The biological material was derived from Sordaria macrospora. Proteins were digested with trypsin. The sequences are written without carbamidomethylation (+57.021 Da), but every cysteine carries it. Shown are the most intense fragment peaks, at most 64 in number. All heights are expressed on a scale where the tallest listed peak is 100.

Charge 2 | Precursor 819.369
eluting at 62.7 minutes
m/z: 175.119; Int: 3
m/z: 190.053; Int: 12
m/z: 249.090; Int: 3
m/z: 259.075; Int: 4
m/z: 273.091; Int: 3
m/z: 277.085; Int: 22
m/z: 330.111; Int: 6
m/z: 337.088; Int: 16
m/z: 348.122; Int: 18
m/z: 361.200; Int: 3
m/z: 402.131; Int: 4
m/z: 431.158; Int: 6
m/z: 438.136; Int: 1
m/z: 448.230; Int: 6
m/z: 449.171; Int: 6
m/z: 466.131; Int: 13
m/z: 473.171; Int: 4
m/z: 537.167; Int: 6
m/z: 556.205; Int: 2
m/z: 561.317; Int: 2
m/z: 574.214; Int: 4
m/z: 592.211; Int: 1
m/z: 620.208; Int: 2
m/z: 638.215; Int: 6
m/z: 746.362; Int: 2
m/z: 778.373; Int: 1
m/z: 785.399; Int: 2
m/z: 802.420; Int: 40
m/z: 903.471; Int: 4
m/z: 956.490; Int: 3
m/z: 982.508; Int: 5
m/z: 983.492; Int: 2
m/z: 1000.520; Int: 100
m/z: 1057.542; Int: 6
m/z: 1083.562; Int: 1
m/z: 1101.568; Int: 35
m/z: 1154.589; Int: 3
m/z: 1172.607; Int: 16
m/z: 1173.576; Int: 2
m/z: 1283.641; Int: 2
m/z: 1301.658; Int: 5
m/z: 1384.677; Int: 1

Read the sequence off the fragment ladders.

The precursor, m/z 819.369 with charge state 2+, has neutral mass 1636.723 Da.

y ions: C-terminus first, starting mass water plus a proton (19.018):
y1 175.119: +156.101 = R
y2 361.200: +186.081 = W
y3 448.230: +87.030 = S
y4 561.317: +113.087 = L/I
y? 802.420: +241.103 = an unassigned stretch
y? 903.471: +101.051 = T
y? 1000.520: +97.049 = P
y? 1101.568: +101.048 = T
y? 1172.607: +71.039 = A
y? 1301.658: +129.051 = E
Spacing between the final y ion and MH+: 336.07 = an unassigned stretch

The b series goes from the N-terminus, and its starting value is a proton (1.007):
b1 190.053: +189.046 = M(+15.99) with the terminal +42.01
b2 337.088: +147.035 = M(+15.99)
b3 466.131: +129.043 = E
b4 537.167: +71.036 = A
b5 638.215: +101.048 = T

Reading, N- to C-terminus: (ac)-M(ox)M(ox)EATPT<gap 241.103>LSWR (unresolved stretches are given as masses). Each L may be isoleucine.

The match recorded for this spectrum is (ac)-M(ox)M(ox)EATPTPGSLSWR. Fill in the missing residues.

PGS accounts for the 241.103 gap (calc. 241.106).
Its calculated mass is 1636.723 Da, and the precursor gives 1636.723.

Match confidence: 0.99
Annotation:
175.12 y1
190.05 b1
249.09 internal M(ox)E-CO
259.08 internal M(ox)E-H2O
273.09 b2-CH4SO
277.09 internal M(ox)E
330.11 internal M(ox)EA-H2O
337.09 b2
348.12 internal M(ox)EA
361.20 y2
402.13 b3-CH4SO
438.14 a3
448.23 y3
449.17 internal M(ox)EAT
466.13 b3
473.17 b4-CH4SO
537.17 b4
561.32 y4
574.21 b5-CH4SO
620.21 b5-H2O
638.22 b5
785.40 y7-NH3
802.42 y7
903.47 y8
982.51 y9-H2O
983.49 y9-NH3
1000.52 y9
1083.56 y10-H2O
1101.57 y10
1154.59 y11-H2O
1172.61 y11
1283.64 y12-H2O
1301.66 y12
1384.68 y13-CH4SO